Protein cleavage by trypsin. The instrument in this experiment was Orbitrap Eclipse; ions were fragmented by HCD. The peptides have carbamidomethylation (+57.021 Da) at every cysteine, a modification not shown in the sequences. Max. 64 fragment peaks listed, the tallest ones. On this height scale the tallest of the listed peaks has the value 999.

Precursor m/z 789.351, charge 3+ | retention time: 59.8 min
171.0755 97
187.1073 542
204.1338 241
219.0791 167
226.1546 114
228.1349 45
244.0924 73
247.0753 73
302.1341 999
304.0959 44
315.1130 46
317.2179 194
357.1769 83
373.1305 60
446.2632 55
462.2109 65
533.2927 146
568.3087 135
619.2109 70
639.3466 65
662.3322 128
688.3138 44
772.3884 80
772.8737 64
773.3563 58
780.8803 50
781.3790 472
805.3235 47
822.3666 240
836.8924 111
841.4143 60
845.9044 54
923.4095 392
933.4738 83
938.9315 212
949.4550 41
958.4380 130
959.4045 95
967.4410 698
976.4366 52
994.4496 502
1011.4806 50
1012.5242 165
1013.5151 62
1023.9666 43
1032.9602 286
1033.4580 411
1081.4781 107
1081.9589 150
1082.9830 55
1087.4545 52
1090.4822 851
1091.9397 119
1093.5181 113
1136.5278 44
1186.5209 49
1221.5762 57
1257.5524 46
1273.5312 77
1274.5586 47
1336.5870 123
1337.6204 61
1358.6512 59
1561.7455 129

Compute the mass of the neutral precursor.
M = (m/z − 1.00728) × 3 = 2365.031 Da.

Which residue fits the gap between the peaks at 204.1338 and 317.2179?
The residue matching the gap of 113.0841 is leucine or isoleucine (L/I), residue mass 113.0841.

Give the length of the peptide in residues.
Its length is 22 residues.

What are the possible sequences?
SVDMGGEEPKDQVATCESELGK
Match probability: 0.99
Could also be: none found

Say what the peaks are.
b3 = 302.1341, y20++ = 1090.4822, y18++ = 967.4410, b2 = 187.1073, y9 = 994.4496, y14++ = 781.3790, y19++ iso1 = 1033.4580, y8 = 923.4095, y19++ = 1032.9602, y2 = 204.1338, y7 = 822.3666, y17++ = 938.9315, y3 = 317.2179, internal DM-CO = 219.0791, b20++ = 1081.9589, y5 = 533.2927, internal PKDQV = 568.3087, y18-H2O++ = 958.4380, y14 = 1561.7455, y6 = 662.3322, y12 = 1336.5870, internal PK = 226.1546, y10 = 1093.5181, y15-H2O++ = 836.8924, y20-H2O++ = 1081.4781, b12 = 1273.5312, internal DM = 247.0753, internal DQ = 244.0924, y8++ = 462.2109, internal PKDQVA = 639.3466, y14-NH3++ = 772.8737, y11 = 1221.5762, y4 = 446.2632, y15++ = 845.9044, y9-H2O = 976.4366, internal QV = 228.1349, internal DMG = 304.0959, y19-H2O++ = 1023.9666

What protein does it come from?
Nuclear autoantigenic sperm protein (Nasp, A0A8C2QDE0), residues 304 to 325.

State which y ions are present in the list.
y2, y3, y4, y5, y6, y7, y8, y9, y10, y11, y12, y14, y15, y17, y18, y19 and y20.

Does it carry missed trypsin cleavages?
The chain stayed uncut after K10, which makes 1.